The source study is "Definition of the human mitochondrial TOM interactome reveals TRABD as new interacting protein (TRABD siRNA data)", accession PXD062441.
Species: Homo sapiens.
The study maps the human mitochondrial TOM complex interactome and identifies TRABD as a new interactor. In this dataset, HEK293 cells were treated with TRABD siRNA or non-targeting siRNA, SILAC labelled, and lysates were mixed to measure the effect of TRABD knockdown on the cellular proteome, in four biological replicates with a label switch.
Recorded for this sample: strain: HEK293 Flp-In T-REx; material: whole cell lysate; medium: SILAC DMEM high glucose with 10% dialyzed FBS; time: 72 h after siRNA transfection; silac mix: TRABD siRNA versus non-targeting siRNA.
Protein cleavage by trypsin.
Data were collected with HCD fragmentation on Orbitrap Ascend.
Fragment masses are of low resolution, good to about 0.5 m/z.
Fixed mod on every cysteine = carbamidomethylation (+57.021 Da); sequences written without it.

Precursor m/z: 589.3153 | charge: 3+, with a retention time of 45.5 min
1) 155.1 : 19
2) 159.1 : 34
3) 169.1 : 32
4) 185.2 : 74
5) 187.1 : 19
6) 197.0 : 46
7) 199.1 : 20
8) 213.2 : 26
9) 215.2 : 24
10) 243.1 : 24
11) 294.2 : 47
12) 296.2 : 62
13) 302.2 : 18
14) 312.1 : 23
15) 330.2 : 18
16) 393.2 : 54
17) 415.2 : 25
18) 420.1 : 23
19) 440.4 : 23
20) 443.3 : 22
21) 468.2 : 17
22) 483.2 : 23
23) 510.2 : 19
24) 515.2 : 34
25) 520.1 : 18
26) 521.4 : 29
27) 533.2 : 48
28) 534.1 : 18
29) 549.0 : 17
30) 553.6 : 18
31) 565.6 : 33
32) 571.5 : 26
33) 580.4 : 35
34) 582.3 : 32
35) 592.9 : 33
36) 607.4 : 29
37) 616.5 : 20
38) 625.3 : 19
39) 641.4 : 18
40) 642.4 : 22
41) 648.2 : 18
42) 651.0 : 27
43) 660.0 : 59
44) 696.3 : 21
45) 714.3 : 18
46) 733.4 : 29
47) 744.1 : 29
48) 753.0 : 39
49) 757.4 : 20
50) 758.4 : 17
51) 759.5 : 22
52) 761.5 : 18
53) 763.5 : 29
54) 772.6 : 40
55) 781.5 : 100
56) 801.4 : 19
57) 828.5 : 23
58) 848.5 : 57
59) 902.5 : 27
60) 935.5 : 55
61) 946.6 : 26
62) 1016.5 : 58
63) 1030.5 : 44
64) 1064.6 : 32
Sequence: VIVVGNPANTNCLTASK[Label:13C(6)15N(2)]
Confidence in the match: almost certain
PTMs: a heavy SILAC label on K17; Monoisotopic mass: 1764.9284 Da; Error: -2.4 ppm; Explained intensity: 21%; Bond coverage: 8 of 16; Source protein: Malate dehydrogenase, cytoplasmic (MDH1, P40925); Residues: 126-142; Species: Homo sapiens; Order not fixed by the main ion series: V1-I2, V4-G5, P7-A8, N11-S16
Labelled peaks: 185.2: a2+ | 1016.5: y9+ | 294.2: b3-H2O+ | 592.9: y11++ | 582.3: b6+ | 902.5: y8+ | 213.2: b2+ | 483.2: b10++ | 312.1: b3+ | 801.4: y7+ | 155.1: y1+ | 510.2: y5-NH3+ | 468.2: b5+